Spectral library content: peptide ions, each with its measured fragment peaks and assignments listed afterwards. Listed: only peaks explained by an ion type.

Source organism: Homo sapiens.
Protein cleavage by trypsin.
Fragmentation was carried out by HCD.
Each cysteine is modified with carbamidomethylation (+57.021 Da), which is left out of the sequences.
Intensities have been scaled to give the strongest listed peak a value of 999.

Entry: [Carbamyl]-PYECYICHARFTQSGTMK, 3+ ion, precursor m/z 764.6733
(261.124 170) = y2-NH3
(276.134 327) = a2
(278.153 146) = y2
(290.081 57) = EC internal
(293.114 140) = YE internal
(296.107 67) = CY-CO internal
(304.129 552) = b2
(324.101 61) = CY internal
(379.201 32) = y3
(433.172 232) = b3
(435.133 29) = YEC-H2O internal
(436.225 101) = y4
(453.146 87) = YEC internal
(523.256 164) = y5
(563.788 85) = y10(2+)
(593.203 29) = b4
(703.331 59) = y12-H2O(2+)
(712.334 405) = y12(2+)
(752.357 58) = y7
(768.869 334) = y13(2+)
(841.398 55) = y14-H2O(2+)
(841.899 64) = y14-NH3(2+)
(850.407 525) = y14(2+)
(899.426 88) = y8
(921.408 102) = y15-H2O(2+)
(921.910 213) = y15-NH3(2+)
(930.422 968) = y15(2+)
(985.937 249) = y16-H2O(2+)
(994.944 999) = y16(2+)
(1055.542 68) = y9
(1067.470 31) = y17-H2O(2+)
(1067.979 75) = y17-H2O(2+)+i
(1076.475 435) = y17(2+)
(1076.976 681) = y17(2+)+i
(1126.567 83) = y10
(1263.636 122) = y11
(1423.652 152) = y12
P(correct): 0.99

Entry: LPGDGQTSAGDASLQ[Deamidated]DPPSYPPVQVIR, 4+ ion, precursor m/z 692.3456
(136.076 366) = imm. Y
(159.077 28) = SA internal
(167.082 48) = PS-H2O internal
(173.129 58) = SL-CO internal
(175.120 73) = y1
(185.093 95) = PS internal
(195.113 58) = PP internal
(201.124 55) = SL internal
(213.087 67) = DP internal
(244.093 105) = AGD internal
(264.135 297) = PPS-H2O internal
(282.145 163) = PPS internal
(325.188 26) = PVQ internal
(331.124 34) = SAGD internal
(348.158 30) = PSY internal
(356.230 103) = y6(2+)
(358.163 33) = LQ[Deamidated]D internal
(387.271 62) = y3
(397.174 38) = DPPS internal
(404.757 999) = y7(2+)
(445.209 128) = PPSY internal
(455.189 67) = PGDGQ internal
(515.331 115) = y4
(568.275 95) = b6
(578.332 56) = y10(2+)
(614.401 59) = y5
(617.855 42) = y11-H2O(2+)
(626.860 549) = y11(2+)
(627.357 582) = y11(2+)+i
(651.316 46) = b7-H2O
(669.325 93) = b7
(711.453 573) = y6
(738.343 109) = b8-H2O
(756.355 81) = b8
(791.488 26) = y7-NH3
(808.506 854) = y7
(827.391 109) = b9
(884.411 56) = b10
(971.578 69) = y8
(981.425 27) = b11-H2O
(999.440 251) = b11
(1052.470 36) = b12-H2O
(1058.604 79) = y9
(1070.473 105) = b12
(1139.497 261) = b13-H2O
(1155.657 141) = y10
(1156.651 151) = y10+i
(1157.509 76) = b13
(1270.599 32) = b14
(1399.646 34) = b15
(1496.645 44) = b16-H2O
(1514.669 166) = b16
P(correct): 0.90
Also possible: LPGDGQTSAGDASLQDPPSYPPVQVIR with an M+1 precursor, probability 0.05

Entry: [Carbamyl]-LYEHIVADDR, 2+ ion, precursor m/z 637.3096
(223.155 84) = HI-CO internal
(239.113 33) = EH-CO internal
(249.097 57) = EH-H2O internal
(251.150 94) = HI internal
(267.108 97) = EH internal
(273.119 42) = y2-NH3
(290.145 999) = y2
(293.113 77) = YE internal
(320.160 143) = b2
(380.194 49) = EHI internal
(405.172 61) = y3
(413.213 457) = y7(2+)
(430.171 86) = YEH internal
(468.729 88) = y8-H2O(2+)
(476.208 256) = y4
(477.735 140) = y8(2+)
(543.254 164) = YEHI internal
(558.263 83) = a4
(559.266 240) = y9(2+)
(575.277 811) = y5
(586.260 282) = b4
(628.797 300) = precursor-NH3(2+)
(671.347 50) = a5
(688.361 681) = y6
(699.347 178) = b5
(825.420 536) = y7
(869.452 42) = b7
(954.461 309) = y8
(984.472 97) = b8
P(correct): 0.99